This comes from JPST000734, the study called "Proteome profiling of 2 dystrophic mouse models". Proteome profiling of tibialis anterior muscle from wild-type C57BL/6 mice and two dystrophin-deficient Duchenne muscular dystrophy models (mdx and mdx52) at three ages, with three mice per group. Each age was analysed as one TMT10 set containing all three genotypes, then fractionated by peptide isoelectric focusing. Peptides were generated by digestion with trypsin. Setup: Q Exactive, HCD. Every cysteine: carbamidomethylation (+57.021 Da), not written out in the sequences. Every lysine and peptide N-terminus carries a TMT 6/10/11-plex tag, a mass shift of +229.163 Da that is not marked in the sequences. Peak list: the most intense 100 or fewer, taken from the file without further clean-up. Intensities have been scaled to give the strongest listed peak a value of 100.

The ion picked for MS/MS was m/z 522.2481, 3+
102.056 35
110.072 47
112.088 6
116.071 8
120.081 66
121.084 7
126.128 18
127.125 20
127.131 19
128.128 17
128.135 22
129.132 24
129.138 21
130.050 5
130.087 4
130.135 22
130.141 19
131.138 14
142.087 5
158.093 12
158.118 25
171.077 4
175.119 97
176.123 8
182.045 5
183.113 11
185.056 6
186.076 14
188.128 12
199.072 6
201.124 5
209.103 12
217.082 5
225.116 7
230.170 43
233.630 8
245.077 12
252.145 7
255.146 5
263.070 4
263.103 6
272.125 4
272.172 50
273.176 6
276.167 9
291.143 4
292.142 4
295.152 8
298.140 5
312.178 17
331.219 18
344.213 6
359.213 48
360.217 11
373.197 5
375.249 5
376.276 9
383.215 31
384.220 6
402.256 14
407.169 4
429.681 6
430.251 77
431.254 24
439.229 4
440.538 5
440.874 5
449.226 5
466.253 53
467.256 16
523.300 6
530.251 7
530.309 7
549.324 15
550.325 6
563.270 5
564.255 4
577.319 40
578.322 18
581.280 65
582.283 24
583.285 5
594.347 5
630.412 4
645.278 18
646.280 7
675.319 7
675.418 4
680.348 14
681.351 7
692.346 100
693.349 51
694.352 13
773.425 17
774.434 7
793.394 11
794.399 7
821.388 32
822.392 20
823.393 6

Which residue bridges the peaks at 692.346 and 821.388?
A residue mass of 129.043, that of glutamate (E), matches the observed gap of 129.042.

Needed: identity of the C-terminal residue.
It is arginine (R).

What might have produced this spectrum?
EAFDEVDM(ox)AHR
Posterior probability: 0.99

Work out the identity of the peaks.
y1+ +R: 175.119
y2+ +H: 312.178
y3+ +A: 383.215
y4+ +M(ox): 530.251
y5+ +D: 645.278
b1+ +E: 359.213
b2+ +A: 430.251
b3+ +F: 577.319
b4+ +D: 692.346
b5+ +E: 821.388
y1-NH3+: 158.093
y2-NH3+: 295.152
y4-CH4SO+: 466.253
y5-CH4SO+: 581.280
y6-CH4SO+: 680.348
a1+: 331.219
a2+: 402.256
a3+: 549.324
a5+: 793.394
int AH: 209.103
int DE-CO: 217.082
int DE: 245.077
int DM(ox): 263.070
int FD: 263.103
immonium E: 102.056
immonium H: 110.072
immonium R-NH3: 112.088
immonium F: 120.081
whole tag: 230.170
tag reporter: 126.128
tag reporter: 127.125
tag reporter: 127.131
tag reporter: 128.128
tag reporter: 128.135
tag reporter: 129.132
tag reporter: 129.138
tag reporter: 130.135
tag reporter: 130.141
tag reporter: 131.138
immonium F M+1: 121.084
y1+ M+1: 176.123
b1+ M+1: 360.217
y3+ M+1: 384.220
b2+ M+1: 431.254
y4-CH4SO+ M+1: 467.256
a3+ M+1: 550.325
b3+ M+1: 578.322
y5-CH4SO+ M+1: 582.283
y5-CH4SO+ M+2: 583.285
y5+ M+1: 646.280
y6-CH4SO+ M+1: 681.351
b4+ M+1: 693.349
b4+ M+2: 694.352
a5+ M+1: 794.399
b5+ M+1: 822.392
b5+ M+2: 823.393

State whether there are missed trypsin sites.
There are none.

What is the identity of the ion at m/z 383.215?
That's y3+ at m/z 383.215, in other words the last 3 residues (AHR), charge 1+.